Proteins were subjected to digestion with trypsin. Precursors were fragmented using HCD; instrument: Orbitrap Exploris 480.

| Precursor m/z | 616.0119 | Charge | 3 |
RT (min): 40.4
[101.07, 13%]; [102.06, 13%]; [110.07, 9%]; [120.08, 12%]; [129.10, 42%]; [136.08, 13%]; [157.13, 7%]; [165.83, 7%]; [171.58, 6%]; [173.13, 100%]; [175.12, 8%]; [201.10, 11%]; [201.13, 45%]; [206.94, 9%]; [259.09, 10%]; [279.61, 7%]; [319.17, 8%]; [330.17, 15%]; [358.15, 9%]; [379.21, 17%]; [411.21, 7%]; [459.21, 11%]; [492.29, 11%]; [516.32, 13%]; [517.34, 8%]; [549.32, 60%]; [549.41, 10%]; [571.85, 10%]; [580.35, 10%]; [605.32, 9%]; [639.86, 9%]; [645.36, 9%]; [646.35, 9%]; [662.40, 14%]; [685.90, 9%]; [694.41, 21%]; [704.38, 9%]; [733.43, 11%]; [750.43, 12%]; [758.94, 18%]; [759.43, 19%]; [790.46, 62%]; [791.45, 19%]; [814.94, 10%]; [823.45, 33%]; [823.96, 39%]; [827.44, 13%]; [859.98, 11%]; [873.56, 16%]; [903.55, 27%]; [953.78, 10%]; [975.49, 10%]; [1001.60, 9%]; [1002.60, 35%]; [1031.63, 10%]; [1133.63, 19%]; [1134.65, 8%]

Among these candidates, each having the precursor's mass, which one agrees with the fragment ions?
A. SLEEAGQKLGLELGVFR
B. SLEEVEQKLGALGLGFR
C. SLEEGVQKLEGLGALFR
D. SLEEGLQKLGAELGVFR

B
Matched b and y ions: 7 for A, 17 for B, 8 for C and 8 for D.

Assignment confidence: 99%
Ions assigned:
imm Q: 101.07
imm E: 102.06
imm F: 120.08
a2: 173.13
y1: 175.12
b2: 201.13
int(EE): 259.09
b3: 330.17
y3: 379.21
b4: 459.21
y4: 492.29
y10++: 516.32
y5: 549.32
y11-NH3++: 571.85
y11++: 580.35
y6-NH3: 645.36
y6: 662.40
y13-NH3++: 685.90
y13++: 694.41
y7: 733.43
y14-NH3++: 750.43
y14++: 758.94
y8: 790.46
y15-NH3++: 814.94
y15++: 823.45
y15++ iso1: 823.96
b16-H2O++: 827.44
y9: 903.55
y10: 1031.63